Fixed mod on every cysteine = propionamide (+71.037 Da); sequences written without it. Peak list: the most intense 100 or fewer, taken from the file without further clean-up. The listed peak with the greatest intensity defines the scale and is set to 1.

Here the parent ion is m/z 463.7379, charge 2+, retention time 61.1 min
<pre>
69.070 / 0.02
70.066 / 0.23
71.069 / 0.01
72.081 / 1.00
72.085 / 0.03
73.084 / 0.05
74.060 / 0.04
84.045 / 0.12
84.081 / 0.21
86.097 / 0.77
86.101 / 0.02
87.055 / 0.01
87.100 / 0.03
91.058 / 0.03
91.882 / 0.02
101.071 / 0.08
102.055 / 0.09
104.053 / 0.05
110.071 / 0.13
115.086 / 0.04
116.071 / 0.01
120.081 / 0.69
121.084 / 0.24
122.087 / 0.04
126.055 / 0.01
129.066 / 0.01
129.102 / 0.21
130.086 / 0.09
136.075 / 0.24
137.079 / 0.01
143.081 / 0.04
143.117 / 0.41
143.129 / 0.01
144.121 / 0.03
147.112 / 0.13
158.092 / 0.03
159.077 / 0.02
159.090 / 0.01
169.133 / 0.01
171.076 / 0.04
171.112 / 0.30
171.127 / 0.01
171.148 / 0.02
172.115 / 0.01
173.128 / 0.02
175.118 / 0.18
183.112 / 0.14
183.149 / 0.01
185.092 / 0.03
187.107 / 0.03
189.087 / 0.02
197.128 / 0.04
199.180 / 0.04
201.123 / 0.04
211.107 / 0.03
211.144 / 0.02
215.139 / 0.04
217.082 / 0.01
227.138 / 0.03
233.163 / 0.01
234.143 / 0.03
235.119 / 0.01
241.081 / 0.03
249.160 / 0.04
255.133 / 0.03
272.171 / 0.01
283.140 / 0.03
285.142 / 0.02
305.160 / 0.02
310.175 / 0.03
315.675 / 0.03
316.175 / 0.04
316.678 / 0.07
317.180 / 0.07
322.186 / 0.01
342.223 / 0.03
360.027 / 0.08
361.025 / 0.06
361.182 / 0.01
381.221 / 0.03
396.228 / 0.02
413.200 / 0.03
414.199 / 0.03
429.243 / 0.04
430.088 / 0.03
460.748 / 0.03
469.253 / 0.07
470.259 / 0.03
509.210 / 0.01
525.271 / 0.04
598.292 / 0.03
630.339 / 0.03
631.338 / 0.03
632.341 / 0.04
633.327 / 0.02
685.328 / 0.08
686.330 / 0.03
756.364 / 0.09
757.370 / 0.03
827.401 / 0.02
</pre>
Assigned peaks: 175.118 -> y1 | 322.186 -> y2 | 469.253 -> y3 | 598.292 -> y4 | 685.328 -> y5 | 756.364 -> y6 | 827.401 -> y7 | 171.112 -> b2 | 158.092 -> y1-NH3 | 305.160 -> y2-NH3 | 143.117 -> a2 | 115.086 -> int. AA-CO | 143.081 -> int. AA | 159.077 -> int. AS | 189.087 -> int. SE-CO | 217.082 -> int. SE | 72.081 -> V immonium | 84.045 -> E-H2O immonium | 102.055 -> E immonium | 120.081 -> F immonium | 73.084 -> V immonium 13C | 144.121 -> a2 13C | 172.115 -> b2 13C | 470.259 -> y3 13C | 686.330 -> y5 13C | 757.370 -> y6 13C
Top hit: VAASEFFR [95%]
Mass error: -4.9 ppm; Explained intensity: 45%; Backbone bonds with an ion: 7 of 7; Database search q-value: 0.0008; Order not fixed by the main ion series: none

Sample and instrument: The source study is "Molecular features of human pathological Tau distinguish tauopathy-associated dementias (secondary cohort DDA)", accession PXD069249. The sample under study is from Homo sapiens. Sample details: material: brain tissue, Brodmann area 39; extract: sarkosyl-insoluble fraction; clinical group: progressive supranuclear palsy. Protease: trypsin. Mass spectrometer Q Exactive HF, fragmentation HCD.